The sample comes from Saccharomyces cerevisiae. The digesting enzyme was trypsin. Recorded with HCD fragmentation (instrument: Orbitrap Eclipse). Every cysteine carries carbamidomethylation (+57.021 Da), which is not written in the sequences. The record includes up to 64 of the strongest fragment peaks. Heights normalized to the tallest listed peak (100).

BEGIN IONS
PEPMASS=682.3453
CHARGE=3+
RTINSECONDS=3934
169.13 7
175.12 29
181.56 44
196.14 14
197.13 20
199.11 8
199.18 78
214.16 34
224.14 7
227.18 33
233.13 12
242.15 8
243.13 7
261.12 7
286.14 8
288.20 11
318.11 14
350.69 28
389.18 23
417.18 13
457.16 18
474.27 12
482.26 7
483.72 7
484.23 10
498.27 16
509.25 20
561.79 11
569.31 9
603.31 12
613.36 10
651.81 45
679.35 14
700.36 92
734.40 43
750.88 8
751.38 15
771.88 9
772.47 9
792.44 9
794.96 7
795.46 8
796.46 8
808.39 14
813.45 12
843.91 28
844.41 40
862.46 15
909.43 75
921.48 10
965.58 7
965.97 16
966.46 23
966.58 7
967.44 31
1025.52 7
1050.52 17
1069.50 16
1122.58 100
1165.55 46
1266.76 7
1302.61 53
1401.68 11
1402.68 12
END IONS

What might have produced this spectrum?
{"IELSK[Acetyl]PDEDYLPEGELR": "99%"}

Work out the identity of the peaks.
[(175.12, "y1"), (288.20, "y2"), (474.27, "y4"), (603.31, "y5"), (700.36, "y6"), (350.69, "y6^2"), (813.45, "y7"), (966.46, "y16^2"), (243.13, "b2"), (613.36, "b5"), (1069.50, "b9")]
Another precursor seems to contribute: QIPYQPWYLR (2+), giving b2 242.15, y5 734.40, y6 862.46, y7 1025.52, y8 1122.58